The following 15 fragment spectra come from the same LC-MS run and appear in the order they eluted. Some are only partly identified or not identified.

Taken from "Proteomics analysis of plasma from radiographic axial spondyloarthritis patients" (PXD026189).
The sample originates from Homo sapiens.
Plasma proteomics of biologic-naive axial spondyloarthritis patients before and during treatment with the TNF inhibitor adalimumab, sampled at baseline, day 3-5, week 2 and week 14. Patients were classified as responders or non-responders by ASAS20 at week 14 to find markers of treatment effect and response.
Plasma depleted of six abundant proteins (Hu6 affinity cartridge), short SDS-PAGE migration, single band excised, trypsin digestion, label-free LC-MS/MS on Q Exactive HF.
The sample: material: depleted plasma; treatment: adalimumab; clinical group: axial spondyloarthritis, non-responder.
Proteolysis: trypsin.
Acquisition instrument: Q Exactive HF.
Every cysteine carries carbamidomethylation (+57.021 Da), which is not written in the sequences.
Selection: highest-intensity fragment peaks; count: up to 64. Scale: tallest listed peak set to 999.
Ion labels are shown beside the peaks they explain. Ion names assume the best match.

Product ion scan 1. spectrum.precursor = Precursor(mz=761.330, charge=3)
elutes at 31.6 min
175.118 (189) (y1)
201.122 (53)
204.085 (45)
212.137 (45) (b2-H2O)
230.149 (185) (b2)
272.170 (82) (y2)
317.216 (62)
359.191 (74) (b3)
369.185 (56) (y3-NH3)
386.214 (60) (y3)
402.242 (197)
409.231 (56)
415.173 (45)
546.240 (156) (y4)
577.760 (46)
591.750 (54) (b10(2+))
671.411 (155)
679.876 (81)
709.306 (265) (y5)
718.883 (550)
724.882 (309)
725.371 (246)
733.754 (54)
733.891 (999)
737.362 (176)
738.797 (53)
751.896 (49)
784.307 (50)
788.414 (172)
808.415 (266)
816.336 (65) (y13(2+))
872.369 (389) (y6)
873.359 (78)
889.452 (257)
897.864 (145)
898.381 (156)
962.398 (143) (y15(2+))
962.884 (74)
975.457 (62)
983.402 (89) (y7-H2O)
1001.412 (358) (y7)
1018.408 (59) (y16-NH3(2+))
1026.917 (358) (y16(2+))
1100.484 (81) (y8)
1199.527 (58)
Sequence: TKEEYGHSEVVEYYCNPR and a sodium ion in place of a proton (+21.982 Da), position not fixed by the fragments
Estimated confidence: good

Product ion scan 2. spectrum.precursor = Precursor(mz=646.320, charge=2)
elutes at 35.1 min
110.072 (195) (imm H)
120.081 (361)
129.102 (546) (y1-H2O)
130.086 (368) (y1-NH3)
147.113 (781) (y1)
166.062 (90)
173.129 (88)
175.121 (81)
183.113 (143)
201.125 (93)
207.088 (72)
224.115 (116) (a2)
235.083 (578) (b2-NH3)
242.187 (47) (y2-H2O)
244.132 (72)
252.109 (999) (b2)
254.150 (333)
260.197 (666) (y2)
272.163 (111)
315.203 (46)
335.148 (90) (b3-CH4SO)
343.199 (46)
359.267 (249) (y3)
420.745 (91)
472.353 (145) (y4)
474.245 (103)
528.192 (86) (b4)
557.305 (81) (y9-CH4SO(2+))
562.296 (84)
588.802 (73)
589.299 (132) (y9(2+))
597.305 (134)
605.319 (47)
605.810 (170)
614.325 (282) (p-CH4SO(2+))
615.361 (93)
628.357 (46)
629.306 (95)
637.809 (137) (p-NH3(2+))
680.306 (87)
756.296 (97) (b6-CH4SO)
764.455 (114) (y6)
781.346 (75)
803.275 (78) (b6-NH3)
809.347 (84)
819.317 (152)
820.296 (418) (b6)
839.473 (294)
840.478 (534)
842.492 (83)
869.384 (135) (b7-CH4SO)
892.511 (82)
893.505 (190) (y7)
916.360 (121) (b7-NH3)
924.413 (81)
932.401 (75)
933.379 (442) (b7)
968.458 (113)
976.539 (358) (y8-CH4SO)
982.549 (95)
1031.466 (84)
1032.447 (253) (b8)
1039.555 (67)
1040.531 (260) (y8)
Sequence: NHM(+15.99)Q(+0.98)YEIVIK
Estimated confidence: firm
Mods: oxidation on M3 and deamidation on Q4; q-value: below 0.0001; Order taken from the database: Y5-E6

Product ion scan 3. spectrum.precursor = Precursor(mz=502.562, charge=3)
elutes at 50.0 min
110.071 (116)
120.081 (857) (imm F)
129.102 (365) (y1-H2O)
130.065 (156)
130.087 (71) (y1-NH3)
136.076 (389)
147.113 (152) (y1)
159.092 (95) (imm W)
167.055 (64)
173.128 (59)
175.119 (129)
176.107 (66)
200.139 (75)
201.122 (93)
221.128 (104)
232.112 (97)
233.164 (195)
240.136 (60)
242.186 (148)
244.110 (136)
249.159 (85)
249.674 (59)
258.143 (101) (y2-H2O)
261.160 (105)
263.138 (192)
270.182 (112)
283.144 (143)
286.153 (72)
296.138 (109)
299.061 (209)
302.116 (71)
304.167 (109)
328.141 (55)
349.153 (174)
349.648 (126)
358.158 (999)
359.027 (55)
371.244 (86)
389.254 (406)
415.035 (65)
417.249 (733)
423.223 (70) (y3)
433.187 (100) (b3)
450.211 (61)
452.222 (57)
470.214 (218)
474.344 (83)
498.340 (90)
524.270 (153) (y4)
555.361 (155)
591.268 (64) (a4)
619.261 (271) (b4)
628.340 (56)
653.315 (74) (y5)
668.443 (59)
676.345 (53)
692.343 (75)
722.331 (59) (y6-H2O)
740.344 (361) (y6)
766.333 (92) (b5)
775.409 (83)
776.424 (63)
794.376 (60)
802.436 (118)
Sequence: M(+15.99)REWFSETFQ(+0.98)K
Estimated confidence: good
Lower-ranked matches: MREW(+15.99)FSETFQ(+0.98)K (speculative)
Too few site-determining ions to place the modification firmly.
Mods: oxidation on M1 and deamidation on Q10; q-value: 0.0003; Order taken from the database: M1-E3, F9-Q10

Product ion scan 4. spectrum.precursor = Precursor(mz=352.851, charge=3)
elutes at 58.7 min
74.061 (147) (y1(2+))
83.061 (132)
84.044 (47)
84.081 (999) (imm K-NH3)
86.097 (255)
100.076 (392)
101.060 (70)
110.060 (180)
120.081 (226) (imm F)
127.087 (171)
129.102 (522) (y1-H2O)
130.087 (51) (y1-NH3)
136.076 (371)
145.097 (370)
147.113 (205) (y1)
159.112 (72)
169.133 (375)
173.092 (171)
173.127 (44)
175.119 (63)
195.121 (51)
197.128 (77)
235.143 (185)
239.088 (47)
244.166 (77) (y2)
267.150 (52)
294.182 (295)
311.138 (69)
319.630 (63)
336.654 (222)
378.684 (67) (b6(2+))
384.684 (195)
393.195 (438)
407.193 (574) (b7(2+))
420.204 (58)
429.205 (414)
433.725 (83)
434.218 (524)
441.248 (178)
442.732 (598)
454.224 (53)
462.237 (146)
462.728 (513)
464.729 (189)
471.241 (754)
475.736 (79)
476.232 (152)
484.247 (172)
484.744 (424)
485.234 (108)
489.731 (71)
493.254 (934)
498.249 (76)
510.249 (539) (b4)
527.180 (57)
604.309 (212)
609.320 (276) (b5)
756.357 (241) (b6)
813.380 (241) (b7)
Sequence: FHRS(-18.01)VM(+15.99)GPK
Estimated confidence: fair

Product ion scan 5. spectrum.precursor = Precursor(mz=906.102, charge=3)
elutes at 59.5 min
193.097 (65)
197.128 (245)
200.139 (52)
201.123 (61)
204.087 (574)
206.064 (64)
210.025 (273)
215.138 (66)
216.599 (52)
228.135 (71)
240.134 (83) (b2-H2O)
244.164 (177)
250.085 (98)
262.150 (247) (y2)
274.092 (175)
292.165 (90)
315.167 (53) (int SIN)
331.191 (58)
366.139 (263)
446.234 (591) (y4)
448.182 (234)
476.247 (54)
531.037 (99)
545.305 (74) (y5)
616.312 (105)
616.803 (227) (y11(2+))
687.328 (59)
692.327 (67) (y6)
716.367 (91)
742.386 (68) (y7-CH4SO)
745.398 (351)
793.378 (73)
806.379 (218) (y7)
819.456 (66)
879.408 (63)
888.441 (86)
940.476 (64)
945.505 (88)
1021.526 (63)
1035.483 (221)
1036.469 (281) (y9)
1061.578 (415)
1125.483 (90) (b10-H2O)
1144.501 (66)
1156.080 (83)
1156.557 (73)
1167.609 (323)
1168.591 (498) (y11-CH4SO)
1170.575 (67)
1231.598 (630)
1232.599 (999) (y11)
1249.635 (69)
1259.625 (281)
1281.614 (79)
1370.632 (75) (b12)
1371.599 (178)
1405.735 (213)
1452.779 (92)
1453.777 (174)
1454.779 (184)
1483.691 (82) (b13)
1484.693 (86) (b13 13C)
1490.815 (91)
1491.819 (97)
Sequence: EKFSDASYQSINIPVTQ(+0.98)NM(+15.99)VPSSR at M+1
Estimated confidence: fair
Lower-ranked matches: EKFSDASYQSIN(+0.98)IPVTQ(+0.98)NM(+15.99)VPSSR (speculative); EKFSDASYQ(+0.98)SINIPVTQNM(+15.99)VPSSR at M+1 (speculative)

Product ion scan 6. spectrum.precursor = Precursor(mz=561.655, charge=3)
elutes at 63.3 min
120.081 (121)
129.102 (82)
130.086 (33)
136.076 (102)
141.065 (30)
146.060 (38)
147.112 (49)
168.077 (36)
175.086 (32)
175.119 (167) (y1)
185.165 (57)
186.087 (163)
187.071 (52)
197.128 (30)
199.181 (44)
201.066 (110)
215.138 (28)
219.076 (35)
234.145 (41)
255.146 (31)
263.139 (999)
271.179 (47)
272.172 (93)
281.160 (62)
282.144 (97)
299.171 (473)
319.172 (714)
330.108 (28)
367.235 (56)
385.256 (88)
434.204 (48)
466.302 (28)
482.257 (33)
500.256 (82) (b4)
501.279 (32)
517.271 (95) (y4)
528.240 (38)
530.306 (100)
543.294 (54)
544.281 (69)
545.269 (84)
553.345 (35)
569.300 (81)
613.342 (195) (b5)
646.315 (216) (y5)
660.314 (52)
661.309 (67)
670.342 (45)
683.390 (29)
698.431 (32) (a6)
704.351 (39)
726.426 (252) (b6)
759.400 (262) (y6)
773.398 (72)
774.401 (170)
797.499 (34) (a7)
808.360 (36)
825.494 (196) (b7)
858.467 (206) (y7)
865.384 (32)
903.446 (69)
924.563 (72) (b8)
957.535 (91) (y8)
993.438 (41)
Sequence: NRQTIIVVLENVQ(+0.98)R
Estimated confidence: fair
Lower-ranked matches: NRQTIIVVLEN(+0.98)VQR (speculative)
Too few site-determining ions to place the modification firmly.

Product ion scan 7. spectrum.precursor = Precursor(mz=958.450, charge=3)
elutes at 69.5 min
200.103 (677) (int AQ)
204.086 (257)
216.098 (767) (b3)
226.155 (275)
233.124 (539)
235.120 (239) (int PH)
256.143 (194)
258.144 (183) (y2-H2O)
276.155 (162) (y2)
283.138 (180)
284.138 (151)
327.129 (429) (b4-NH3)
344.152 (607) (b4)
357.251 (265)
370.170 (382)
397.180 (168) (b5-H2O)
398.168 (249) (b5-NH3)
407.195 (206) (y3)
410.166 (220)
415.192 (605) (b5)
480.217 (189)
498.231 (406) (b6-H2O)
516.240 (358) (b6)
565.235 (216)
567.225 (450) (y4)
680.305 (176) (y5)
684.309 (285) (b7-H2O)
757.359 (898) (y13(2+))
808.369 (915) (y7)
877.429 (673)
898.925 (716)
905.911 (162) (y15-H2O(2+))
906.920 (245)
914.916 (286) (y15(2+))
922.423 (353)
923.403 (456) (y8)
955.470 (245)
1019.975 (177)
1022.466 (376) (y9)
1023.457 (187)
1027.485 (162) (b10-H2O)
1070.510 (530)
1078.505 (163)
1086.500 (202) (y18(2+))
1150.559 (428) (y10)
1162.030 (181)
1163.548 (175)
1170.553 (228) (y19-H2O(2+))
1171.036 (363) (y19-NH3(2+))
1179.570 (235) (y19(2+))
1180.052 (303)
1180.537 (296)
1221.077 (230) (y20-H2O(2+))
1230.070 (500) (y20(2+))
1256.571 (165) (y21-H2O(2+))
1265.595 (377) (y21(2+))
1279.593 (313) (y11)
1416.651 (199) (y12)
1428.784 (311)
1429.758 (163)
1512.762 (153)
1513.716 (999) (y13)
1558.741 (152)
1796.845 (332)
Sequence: SGAQATWTELP(+15.99)W(+15.99)PHEKVDGALCMEK
Estimated confidence: speculative
Lower-ranked matches: SGAQATW(+15.99)TELPW(+15.99)PHEKVDGALCMEK (speculative)
Too few site-determining ions to place the modification firmly.

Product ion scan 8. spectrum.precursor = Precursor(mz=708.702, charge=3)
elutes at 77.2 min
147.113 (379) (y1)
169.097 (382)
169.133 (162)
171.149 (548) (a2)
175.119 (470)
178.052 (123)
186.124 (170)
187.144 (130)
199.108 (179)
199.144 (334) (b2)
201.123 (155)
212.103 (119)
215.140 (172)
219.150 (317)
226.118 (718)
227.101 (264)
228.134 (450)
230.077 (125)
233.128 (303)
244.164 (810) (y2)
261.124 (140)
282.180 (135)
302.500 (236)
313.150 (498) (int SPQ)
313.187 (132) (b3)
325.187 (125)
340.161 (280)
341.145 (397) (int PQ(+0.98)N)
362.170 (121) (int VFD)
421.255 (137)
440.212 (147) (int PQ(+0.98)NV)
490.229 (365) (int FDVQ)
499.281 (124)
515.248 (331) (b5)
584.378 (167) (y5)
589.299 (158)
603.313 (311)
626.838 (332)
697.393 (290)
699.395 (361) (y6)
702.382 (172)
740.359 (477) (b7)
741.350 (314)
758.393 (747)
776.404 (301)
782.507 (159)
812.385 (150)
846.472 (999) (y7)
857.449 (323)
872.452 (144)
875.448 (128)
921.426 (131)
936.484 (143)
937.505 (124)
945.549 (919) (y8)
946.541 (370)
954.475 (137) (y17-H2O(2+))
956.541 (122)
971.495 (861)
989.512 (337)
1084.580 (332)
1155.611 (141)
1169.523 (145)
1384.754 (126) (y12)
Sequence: VVNN(+0.98)SPQPQ(+0.98)NVVFDVQIPK
Estimated confidence: tentative
Lower-ranked matches: VVNN(+0.98)SPQPQN(+0.98)VVFDVQIPK (speculative); VVN(+0.98)NSPQPQ(+0.98)NVVFDVQIPK (speculative); VVN(+0.98)NSPQPQN(+0.98)VVFDVQIPK (speculative)
Too few site-determining ions to place the modification firmly.

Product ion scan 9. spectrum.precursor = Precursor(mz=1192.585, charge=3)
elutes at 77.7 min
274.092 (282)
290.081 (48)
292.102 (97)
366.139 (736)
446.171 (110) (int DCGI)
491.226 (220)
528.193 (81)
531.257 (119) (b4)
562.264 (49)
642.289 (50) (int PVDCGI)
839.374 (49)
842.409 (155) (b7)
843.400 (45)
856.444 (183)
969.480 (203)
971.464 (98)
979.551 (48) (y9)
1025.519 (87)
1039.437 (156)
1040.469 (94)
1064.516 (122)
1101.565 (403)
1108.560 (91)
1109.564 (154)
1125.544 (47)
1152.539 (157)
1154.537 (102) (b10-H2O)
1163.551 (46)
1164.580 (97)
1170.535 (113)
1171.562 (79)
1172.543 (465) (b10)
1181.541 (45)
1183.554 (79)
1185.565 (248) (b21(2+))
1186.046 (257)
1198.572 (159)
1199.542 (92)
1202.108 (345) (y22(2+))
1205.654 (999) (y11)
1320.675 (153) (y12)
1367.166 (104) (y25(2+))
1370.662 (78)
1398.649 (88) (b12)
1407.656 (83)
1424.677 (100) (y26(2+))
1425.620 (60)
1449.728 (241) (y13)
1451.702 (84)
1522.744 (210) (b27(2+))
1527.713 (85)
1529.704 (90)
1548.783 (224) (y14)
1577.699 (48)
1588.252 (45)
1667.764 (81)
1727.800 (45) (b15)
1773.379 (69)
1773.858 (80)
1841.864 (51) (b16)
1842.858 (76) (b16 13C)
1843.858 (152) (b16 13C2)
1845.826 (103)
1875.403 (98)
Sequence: LKCQ(+0.98)PVDCGIPESIENGKVEDPESTLFGSVIR at M+1
Estimated confidence: good
Mods: deamidation on Q4; Order taken from the database: L1-Q4, P5-V6, C8-I10, P11-E12, S13-E15, G17-K18, P22-E23, S24-F27, G28-R32

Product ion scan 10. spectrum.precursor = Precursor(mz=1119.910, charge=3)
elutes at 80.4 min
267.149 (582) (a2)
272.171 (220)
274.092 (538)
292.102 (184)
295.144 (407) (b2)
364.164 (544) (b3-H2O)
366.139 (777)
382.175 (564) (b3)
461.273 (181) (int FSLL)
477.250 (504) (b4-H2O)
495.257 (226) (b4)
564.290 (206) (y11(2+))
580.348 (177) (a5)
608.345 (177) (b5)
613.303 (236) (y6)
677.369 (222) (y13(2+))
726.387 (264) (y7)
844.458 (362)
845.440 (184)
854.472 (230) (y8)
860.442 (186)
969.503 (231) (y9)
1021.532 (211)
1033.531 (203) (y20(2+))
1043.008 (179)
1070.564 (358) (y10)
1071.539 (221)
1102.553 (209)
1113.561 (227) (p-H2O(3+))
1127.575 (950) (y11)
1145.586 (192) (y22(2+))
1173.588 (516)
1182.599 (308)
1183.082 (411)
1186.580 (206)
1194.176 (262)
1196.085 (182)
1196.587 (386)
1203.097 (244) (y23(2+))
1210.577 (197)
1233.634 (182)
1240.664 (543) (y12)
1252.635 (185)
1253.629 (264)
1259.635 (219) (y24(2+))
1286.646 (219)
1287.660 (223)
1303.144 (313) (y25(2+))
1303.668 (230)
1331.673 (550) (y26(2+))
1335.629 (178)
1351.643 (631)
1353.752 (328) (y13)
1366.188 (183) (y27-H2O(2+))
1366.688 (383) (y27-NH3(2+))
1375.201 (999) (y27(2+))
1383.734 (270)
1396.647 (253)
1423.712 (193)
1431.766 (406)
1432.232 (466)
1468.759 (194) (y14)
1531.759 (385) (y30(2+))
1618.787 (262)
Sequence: FFSLLSGSLN(+0.98)SHGLELNADILGTDKINSGAHK at M+1
Estimated confidence: fair
Lower-ranked matches: FFSLLSGSLNSHGLELN(+0.98)ADILGTDKINSGAHK at M+1 (speculative)

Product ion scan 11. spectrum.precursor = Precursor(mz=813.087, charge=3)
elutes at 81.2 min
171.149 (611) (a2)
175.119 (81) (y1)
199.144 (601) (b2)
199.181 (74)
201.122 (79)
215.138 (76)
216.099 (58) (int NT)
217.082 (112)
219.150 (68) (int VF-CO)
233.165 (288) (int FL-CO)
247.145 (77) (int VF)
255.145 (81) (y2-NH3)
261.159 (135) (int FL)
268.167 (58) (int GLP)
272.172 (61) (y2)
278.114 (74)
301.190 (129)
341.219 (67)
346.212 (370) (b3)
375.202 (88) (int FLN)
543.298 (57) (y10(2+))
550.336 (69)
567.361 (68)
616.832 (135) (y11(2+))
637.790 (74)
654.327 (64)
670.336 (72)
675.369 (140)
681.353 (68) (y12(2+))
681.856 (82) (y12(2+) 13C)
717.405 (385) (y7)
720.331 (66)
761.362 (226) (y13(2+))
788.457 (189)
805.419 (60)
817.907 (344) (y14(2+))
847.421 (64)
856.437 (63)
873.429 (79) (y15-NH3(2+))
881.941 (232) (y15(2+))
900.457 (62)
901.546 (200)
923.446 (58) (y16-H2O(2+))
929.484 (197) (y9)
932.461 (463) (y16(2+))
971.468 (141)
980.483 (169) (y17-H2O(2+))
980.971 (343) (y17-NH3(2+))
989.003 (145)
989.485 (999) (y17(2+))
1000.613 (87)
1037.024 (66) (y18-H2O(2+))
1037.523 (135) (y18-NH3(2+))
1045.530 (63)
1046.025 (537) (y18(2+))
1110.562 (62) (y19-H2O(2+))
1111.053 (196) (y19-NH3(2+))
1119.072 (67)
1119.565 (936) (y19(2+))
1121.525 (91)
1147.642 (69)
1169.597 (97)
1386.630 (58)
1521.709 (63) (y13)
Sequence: VVFLNTQLCQ(+0.98)FRPDAFGGLPR at M+1
Estimated confidence: good
Mods: deamidation on Q10; Order taken from the database: P13-D14, A15-L19

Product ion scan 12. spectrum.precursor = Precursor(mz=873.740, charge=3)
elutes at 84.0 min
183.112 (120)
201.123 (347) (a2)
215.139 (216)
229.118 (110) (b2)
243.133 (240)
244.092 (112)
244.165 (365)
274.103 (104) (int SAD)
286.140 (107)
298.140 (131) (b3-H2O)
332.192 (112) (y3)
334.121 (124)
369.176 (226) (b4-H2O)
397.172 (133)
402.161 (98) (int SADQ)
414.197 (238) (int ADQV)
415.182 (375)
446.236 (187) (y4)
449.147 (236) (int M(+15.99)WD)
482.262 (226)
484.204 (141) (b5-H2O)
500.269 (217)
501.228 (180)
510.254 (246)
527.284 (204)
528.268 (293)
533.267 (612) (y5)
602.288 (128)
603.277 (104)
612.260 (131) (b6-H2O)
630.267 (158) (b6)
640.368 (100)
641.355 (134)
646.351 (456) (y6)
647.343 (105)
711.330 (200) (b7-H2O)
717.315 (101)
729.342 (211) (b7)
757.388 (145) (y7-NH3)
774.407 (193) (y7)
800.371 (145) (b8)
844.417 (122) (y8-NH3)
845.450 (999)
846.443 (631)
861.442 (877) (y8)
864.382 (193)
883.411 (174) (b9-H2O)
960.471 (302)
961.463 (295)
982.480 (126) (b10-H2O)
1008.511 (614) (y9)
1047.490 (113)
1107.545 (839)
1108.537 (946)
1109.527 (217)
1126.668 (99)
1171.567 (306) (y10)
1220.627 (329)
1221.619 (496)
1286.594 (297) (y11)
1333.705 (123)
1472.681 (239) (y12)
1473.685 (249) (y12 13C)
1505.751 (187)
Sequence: EVSADQVATVM(+15.99)WDYFSQLSNNAK
Estimated confidence: good
Mods: oxidation on M11; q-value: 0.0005; Termini: one end was not made by the enzyme; Order taken from the database: E1-V2, S3-Q6, T9-M11, N21-K23

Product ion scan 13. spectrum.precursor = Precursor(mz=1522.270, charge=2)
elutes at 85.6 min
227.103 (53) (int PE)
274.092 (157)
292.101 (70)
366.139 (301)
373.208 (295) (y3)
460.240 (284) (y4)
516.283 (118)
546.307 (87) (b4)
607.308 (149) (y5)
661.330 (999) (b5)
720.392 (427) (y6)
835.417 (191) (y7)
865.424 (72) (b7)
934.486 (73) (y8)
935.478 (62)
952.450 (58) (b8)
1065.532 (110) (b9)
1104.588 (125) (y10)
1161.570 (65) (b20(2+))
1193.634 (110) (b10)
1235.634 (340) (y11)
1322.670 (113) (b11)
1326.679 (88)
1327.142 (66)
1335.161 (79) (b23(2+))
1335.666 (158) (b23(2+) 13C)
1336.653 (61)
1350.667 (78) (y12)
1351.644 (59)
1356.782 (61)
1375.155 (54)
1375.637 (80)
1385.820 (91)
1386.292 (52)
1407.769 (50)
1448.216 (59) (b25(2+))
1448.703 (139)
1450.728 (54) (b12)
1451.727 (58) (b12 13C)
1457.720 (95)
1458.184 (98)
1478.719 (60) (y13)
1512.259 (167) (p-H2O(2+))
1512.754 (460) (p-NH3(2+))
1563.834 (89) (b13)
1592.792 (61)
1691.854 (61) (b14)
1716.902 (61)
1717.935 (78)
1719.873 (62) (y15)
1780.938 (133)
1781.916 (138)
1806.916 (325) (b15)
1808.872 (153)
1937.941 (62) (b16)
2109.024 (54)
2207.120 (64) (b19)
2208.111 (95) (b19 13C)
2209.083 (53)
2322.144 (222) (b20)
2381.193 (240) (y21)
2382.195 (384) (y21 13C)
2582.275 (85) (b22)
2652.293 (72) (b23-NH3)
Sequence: FRIEDGFSLKEQLQDMGLVDLFSPEK at M+2
Estimated confidence: firm
Mods: none; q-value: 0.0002; Order taken from the database: F1-E4, G6-F7, G17-L18, P24-E25

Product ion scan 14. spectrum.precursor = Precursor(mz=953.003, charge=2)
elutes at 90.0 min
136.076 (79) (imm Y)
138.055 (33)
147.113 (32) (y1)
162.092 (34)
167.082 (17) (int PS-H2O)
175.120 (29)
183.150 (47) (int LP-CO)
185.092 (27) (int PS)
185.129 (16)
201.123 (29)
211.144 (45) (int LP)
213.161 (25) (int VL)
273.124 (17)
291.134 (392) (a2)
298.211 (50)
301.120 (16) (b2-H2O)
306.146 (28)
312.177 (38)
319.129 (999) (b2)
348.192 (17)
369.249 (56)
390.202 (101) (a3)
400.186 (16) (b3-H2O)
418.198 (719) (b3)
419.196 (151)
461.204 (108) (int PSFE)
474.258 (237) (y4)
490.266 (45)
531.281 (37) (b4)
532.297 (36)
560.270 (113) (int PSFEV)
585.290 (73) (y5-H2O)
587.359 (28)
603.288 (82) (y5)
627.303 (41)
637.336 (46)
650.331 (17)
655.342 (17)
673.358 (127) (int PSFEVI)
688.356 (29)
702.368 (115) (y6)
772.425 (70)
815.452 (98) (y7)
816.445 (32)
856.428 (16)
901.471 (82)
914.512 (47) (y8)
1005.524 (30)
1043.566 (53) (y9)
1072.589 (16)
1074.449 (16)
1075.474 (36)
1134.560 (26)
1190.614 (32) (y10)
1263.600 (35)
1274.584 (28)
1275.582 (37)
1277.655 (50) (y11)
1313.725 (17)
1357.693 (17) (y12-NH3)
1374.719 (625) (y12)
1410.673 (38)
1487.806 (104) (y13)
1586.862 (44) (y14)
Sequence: (+26.02)-EYVLPSFEVIVEPTEK
Estimated confidence: good
Mods: an acetaldehyde adduct on the N-terminus; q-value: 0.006; Order taken from the database: E1-Y2, P13-E15

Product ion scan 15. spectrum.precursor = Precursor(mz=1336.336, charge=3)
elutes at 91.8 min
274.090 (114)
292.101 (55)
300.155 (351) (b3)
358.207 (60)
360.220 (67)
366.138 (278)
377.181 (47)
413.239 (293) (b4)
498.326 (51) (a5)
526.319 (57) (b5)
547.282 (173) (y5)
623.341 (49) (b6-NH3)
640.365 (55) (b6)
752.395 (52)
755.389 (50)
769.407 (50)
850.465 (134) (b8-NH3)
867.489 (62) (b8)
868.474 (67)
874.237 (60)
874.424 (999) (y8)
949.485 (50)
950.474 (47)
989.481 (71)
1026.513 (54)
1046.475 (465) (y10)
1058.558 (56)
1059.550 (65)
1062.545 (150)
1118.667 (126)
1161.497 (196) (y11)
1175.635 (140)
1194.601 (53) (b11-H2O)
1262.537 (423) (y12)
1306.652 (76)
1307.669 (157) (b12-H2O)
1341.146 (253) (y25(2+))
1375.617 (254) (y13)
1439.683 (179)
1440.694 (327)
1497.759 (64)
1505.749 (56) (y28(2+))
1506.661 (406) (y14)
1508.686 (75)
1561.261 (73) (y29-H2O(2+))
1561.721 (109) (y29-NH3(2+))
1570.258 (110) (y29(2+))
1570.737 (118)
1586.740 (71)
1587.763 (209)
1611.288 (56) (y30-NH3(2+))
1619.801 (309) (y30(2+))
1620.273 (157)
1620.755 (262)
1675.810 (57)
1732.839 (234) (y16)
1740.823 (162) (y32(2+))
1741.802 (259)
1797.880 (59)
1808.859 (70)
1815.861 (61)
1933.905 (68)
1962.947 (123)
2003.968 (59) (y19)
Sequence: GIEILNQVQ(+0.98)ESLPELSNHASILIMLTDGDPTEGVTDR at M+1
Estimated confidence: tentative
Lower-ranked matches: GIEILNQ(+0.98)VQESLPELSNHASILIMLTDGDPTEGVTDR at M+1 (speculative)